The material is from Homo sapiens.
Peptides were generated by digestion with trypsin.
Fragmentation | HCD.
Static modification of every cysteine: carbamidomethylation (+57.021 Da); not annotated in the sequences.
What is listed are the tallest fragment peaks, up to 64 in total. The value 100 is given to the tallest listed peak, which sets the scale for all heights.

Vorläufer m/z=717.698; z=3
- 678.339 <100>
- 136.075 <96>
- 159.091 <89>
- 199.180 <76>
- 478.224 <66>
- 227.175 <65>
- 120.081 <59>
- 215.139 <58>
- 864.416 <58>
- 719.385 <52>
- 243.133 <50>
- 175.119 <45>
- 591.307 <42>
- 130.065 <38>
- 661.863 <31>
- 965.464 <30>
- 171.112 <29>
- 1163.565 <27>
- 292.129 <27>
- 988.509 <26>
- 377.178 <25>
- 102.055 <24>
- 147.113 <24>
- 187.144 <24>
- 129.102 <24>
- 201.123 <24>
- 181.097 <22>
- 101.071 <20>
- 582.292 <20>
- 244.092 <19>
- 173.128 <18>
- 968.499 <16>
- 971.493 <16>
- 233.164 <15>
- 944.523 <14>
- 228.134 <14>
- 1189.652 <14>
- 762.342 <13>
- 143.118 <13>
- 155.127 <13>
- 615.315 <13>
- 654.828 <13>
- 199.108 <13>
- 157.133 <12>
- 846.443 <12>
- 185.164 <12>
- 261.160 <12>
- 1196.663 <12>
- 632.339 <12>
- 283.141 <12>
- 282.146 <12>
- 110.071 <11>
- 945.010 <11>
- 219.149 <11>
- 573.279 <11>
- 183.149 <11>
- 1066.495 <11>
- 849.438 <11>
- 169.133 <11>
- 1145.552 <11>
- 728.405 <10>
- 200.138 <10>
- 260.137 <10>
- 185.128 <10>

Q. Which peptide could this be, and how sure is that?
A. ILYQNLNEPTTWSLTSDR
Posterior probability: 99%
Other candidates: none found

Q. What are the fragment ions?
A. 678.339 [y6], 136.075 [Y immonium], 159.091 [W immonium], 199.180 [a2], 478.224 [y4], 227.175 [b2], 215.139 [internal-LT], 864.416 [y7], 175.119 [y1], 591.307 [y5], 965.464 [y8], 171.112 [internal-PT-CO], 1163.565 [y10], 292.129 [internal-YQ], 988.509 [b8], 377.178 [y3], 102.055 [E immonium], 187.144 [internal-LT-CO], 201.123 [internal-SL], 181.097 [internal-PT-H2O], 101.071 [Q immonium], 582.292 [y10 2+], 244.092 [internal-NE], 173.128 [internal-SL-CO], 228.134 [internal-NL], 615.315 [b5-NH3], 199.108 [internal-PT], 632.339 [b5], 573.279 [y10-H2O 2+], 1145.552 [y10-H2O], 200.138 [internal-NL-CO]

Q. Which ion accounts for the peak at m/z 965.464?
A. What appears at m/z 965.464 is y8, namely the last 8 residues (TWSLTSDR), charge 1+.

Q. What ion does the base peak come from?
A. The ion observed at m/z 678.339 is y6. It represents the last 6 residues (SLTSDR), charge 1+.

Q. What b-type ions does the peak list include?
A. b2, b5 and b8.